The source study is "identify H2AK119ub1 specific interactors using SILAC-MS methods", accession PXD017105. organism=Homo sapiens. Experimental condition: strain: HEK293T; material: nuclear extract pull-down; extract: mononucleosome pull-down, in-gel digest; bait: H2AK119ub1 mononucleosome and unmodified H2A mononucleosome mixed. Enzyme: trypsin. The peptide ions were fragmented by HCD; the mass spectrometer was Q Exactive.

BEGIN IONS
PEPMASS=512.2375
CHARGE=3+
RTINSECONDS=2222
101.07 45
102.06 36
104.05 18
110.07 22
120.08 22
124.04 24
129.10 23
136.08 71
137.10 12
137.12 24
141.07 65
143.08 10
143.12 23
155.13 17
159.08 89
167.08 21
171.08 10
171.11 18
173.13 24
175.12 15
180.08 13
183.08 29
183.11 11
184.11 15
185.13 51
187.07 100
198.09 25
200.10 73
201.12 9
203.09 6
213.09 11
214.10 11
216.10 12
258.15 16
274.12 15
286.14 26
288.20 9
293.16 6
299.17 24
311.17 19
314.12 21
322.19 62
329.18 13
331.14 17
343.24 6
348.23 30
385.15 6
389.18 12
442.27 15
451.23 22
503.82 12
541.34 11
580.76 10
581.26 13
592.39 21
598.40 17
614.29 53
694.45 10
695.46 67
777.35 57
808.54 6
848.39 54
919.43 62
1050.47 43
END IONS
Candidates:
1. GEVAQMAAYYEHR(+10): 99%
PTMs: a heavy SILAC label on R13
Elemental formula: C60[13C]6H97N15[15N]4O21S
Theoretical neutral mass: 1533.6910 Da
Precursor error: -0.2 ppm
Explained intensity: 61%
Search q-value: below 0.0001
Precursor neutral mass: 1533.691 Da
Labelled peaks: 101.07 (imm Q), 102.06 (imm E), 104.05 (imm M), 110.07 (imm H), 136.08 (imm Y), 143.08 (internal-AA), 143.12 (internal-VA-CO), 159.08 (a2), 171.11 (internal-VA), 185.13 (y1), 187.07 (b2), 200.10 (internal-AQ), 203.09 (internal-MA), 258.15 (a3), 274.12 (internal-MAA), 286.14 (b3), 299.17 (internal-VAQ), 322.19 (y2), 331.14 (internal-AQM), 389.18 (y5²⁺), 451.23 (y3), 580.76 (y9-H2O²⁺), 581.26 (y9-NH3²⁺), 614.29 (y4), 777.35 (y5), 848.39 (y6), 919.43 (y7), 1050.47 (y8)